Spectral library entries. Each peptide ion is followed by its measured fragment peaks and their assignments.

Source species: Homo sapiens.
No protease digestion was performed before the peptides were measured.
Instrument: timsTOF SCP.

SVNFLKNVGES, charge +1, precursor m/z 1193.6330
1195.668 (37)
1176.617 (12) (precursor-NH3)
1175.614 (10) (precursor-H2O)
1159.605 (4)
1089.581 (14) (y10-NH3)
1088.578 (12) (b10)
1061.604 (7)
1046.449 (5)
1010.591 (5)
1007.544 (8) (y9)
947.548 (4)
933.495 (6)
929.470 (6)
924.493 (8)
920.541 (9)
902.513 (100) (b8)
893.473 (13) (y8)
886.494 (6)
884.464 (15)
874.524 (10) (a8)
859.477 (4)
853.488 (6)
851.458 (6)
840.464 (5)
821.334 (4)
815.479 (5)
803.444 (67) (b7)
786.416 (8) (b7-NH3)
785.435 (5) (b7-H2O)
775.456 (7) (a7)
768.420 (5)
761.383 (4)
757.415 (8)
746.411 (44) (y7)
741.388 (4)
739.306 (5)
729.396 (4) (y7-NH3)
724.342 (4)
716.419 (9)
714.368 (6)
699.391 (8)
691.413 (4)
689.413 (29) (b6)
671.391 (18) (b6-H2O)
664.335 (7)
658.309 (4)
654.360 (8)
650.359 (4)
641.366 (7)
638.299 (4)
633.320 (95) (y6)
628.357 (4)
625.296 (5)
619.215 (4)
615.311 (9) (y6-H2O)
613.335 (12)
612.316 (7)
602.367 (13)
583.303 (6)
578.339 (6)
574.377 (8)
565.280 (4)
561.306 (51) (b5)
544.285 (16) (b5-NH3)
543.295 (31) (b5-H2O)
537.295 (4)
528.280 (21)
525.290 (9)
516.293 (13)
514.263 (8)
511.248 (7)
510.302 (4)
505.226 (11) (y5)
495.289 (4)
486.273 (9)
464.243 (5)
457.286 (11)
448.223 (81) (b4)
447.264 (4)
446.280 (7)
436.180 (4)
430.208 (8)
427.237 (6)
422.213 (7)
420.231 (30) (a4)
406.297 (7)
401.190 (6)
381.225 (5)
375.208 (4) (internal NFL)
372.155 (4)
358.178 (6)
347.214 (8)
342.213 (8) (internal KNV)
325.189 (5)
317.170 (4)
301.155 (33) (b3)
292.115 (4) (y3)
262.132 (9)
261.163 (5) (internal FL)
234.125 (5)
Probability correct: 0.99

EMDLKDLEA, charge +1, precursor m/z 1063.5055
1074.580 (5)
1045.497 (49) (precursor-H2O)
1036.459 (6)
976.821 (4)
976.512 (11)
974.460 (37) (b8)
965.539 (7)
963.516 (11)
957.451 (13)
951.449 (5)
946.459 (4) (a8)
942.496 (8)
941.436 (10)
939.440 (7)
936.537 (5)
934.486 (5)
932.197 (7)
920.569 (5)
920.367 (10)
916.412 (12)
906.331 (5)
903.460 (5)
895.419 (7)
882.368 (5)
864.744 (8)
848.355 (5)
845.406 (59) (b7)
834.429 (6)
833.533 (7)
828.386 (17) (b7-NH3)
818.428 (7)
816.516 (6)
809.385 (8)
799.419 (6)
785.413 (5) (y7-H2O)
758.317 (10)
747.340 (7)
744.323 (4)
737.055 (5)
733.676 (5)
732.328 (100) (b6)
731.270 (5)
723.395 (6)
717.312 (11)
716.376 (8)
714.319 (12) (b6-H2O)
707.288 (6)
707.210 (7)
704.197 (7)
696.289 (6)
688.393 (29) (y6)
668.232 (5)
667.337 (6)
653.287 (5)
647.284 (6)
619.254 (8)
617.291 (36) (b5)
614.279 (7)
609.255 (5)
607.258 (11)
605.279 (5)
599.291 (21) (b5-H2O)
594.157 (6)
585.324 (6)
583.318 (6)
580.253 (6)
575.303 (56) (y5)
572.289 (6)
542.314 (6)
494.319 (6)
492.210 (4)
489.206 (7) (b4)
486.274 (10)
476.323 (5)
472.249 (23) (internal DLKD)
470.294 (5) (internal LKDL)
461.207 (11) (a4)
460.280 (7)
458.245 (5)
458.109 (7)
456.247 (13)
452.182 (8)
440.259 (5)
425.183 (5)
397.244 (5)
376.120 (44) (b3)
367.202 (8)
358.114 (37)
357.214 (10) (internal DLK)
356.201 (7)
338.182 (6)
313.225 (6)
312.105 (6)
284.164 (5)
272.124 (6)
247.078 (5) (internal MD)
244.080 (6)
242.188 (5) (internal LK)
229.119 (6) (internal DL)
209.091 (5)
Probability correct: 0.99

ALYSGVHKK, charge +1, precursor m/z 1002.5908
984.576 (38) (precursor-H2O)
859.810 (2)
859.123 (3)
856.467 (100) (b8)
838.456 (12) (b8-H2O)
819.450 (2) (y7 13C)
818.460 (8) (y7)
745.399 (10)
728.371 (83) (b7)
713.372 (6)
710.361 (15) (b7-H2O)
701.380 (16)
700.389 (3)
699.371 (7)
665.823 (2)
655.384 (26) (y6)
620.344 (7)
591.310 (26) (b6)
569.354 (18)
568.350 (6) (y5)
564.303 (2)
563.316 (6) (a6)
563.216 (10)
546.289 (3)
545.303 (8)
534.325 (6)
527.301 (8)
515.813 (2)
511.340 (5) (y4)
509.288 (12)
492.241 (6) (b5)
435.228 (7) (b4)
428.257 (21)
422.251 (16) (internal GVHK)
412.264 (32) (y3)
410.249 (14)
407.186 (2) (internal YSGV)
404.242 (4)
400.258 (8)
394.260 (16) (y3-H2O)
380.199 (8)
359.218 (7)
348.191 (9) (b3)
Probability correct: 0.99

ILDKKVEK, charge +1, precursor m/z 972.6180
954.606 (13) (precursor-H2O)
910.607 (1)
871.531 (1)
859.535 (3) (y7)
844.514 (11)
826.506 (50) (b7)
824.515 (2)
808.492 (8) (b7-H2O)
798.518 (2) (a7)
792.483 (1)
790.484 (2)
746.444 (12) (y6)
729.424 (2) (y6-NH3)
727.449 (1)
713.423 (3)
697.540 (1)
697.462 (100) (b6)
679.456 (17) (b6-H2O)
669.465 (8) (a6)
668.446 (1)
651.450 (1)
631.415 (42) (y5)
613.394 (4)
612.363 (1)
600.336 (6)
598.393 (70) (b5)
588.353 (3)
584.376 (2)
581.382 (2) (b5-H2O 13C)
580.387 (13) (b5-H2O)
503.320 (32) (y4)
487.324 (6)
485.310 (11) (y4-H2O)
470.299 (13) (b4)
468.295 (2)
467.353 (3)
467.299 (1)
453.284 (4)
451.301 (1)
387.249 (2)
385.213 (1)
384.264 (1)
375.226 (6) (y3)
372.227 (8) (internal DKK)
367.244 (2)
357.217 (6) (y3-H2O)
356.269 (4) (internal KKV)
354.219 (3)
342.207 (7) (b3)
339.209 (2)
319.175 (1)
276.161 (2) (y2)
261.158 (1)
258.150 (1) (y2-H2O)
257.204 (3)
244.132 (6) (internal DK)
227.178 (1) (b2)
226.121 (3)
Probability correct: 0.99

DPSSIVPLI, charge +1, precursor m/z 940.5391
923.516 (4) (precursor-NH3)
891.486 (1)
842.471 (1)
809.435 (4) (b8)
800.307 (1)
740.393 (2)
722.452 (1)
696.369 (2) (b7)
624.413 (1)
599.304 (100) (b6)
581.290 (13) (b6-H2O)
580.286 (1)
571.308 (22) (a6)
563.280 (2)
554.279 (5)
553.302 (1)
536.275 (5)
510.289 (1)
500.235 (54) (b5)
486.223 (2)
484.272 (6) (internal PSSIV)
482.429 (1)
482.225 (53) (b5-H2O)
472.241 (16) (a5)
468.208 (4)
466.252 (2)
454.231 (5)
443.313 (1)
441.309 (10) (y4)
423.303 (2) (y4-H2O)
419.225 (1)
415.224 (3)
403.177 (1)
397.196 (1)
387.154 (13) (b4)
385.206 (6) (internal PSSI)
369.142 (29) (b4-H2O)
367.199 (3)
359.162 (1) (a4)
357.215 (2)
351.132 (6)
342.240 (16) (y3)
300.123 (6) (b3)
289.151 (1)
282.109 (1)
272.122 (1) (a3)
270.145 (2)
254.116 (2)
243.125 (1)
Probability correct: 0.99